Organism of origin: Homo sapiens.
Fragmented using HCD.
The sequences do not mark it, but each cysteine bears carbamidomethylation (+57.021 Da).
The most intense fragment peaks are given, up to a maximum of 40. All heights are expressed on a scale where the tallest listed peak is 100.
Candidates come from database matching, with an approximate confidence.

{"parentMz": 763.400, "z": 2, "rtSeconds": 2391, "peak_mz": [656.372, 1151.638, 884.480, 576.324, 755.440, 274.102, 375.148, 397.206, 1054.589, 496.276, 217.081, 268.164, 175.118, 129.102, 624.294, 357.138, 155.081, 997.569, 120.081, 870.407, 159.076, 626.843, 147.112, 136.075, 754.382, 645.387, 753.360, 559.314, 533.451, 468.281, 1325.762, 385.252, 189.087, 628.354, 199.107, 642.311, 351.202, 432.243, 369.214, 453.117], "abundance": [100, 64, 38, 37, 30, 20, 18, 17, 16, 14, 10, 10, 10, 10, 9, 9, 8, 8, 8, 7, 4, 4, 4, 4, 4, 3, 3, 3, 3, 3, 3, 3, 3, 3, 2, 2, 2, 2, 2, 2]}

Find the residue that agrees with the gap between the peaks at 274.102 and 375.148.
The interval measures 101.046 and matches threonine (T), residue mass 101.048.

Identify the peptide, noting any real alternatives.
1. TGDTPGLEVPSSPLR (confident, 99%)

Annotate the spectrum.
  175.118 y1
  385.252 y3
  559.314 y5
  656.372 y6
  755.440 y7
  884.480 y8
  997.569 y9
  1054.589 y10
  1151.638 y11
  576.324 y11²⁺
  626.843 y12²⁺
  159.076 b2
  274.102 b3
  375.148 b4
  642.311 b7
  870.407 b9
  369.214 y7-H2O²⁺
  357.138 b4-H2O
  624.294 b7-H2O
  754.382 prec-H2O²⁺
  155.081 internal PG
  189.087 internal DT-CO
  199.107 internal TP
  217.081 internal DT
  268.164 internal PGL
  397.206 internal PGLE
  496.276 internal PGLEV

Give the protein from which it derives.
Zinc finger C3HC-type protein 1 (ZC3HC1, Q86WB0), residues 384 to 398.

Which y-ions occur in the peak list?
y1, y3, y5, y6, y7, y8, y9, y10, y11 and y12.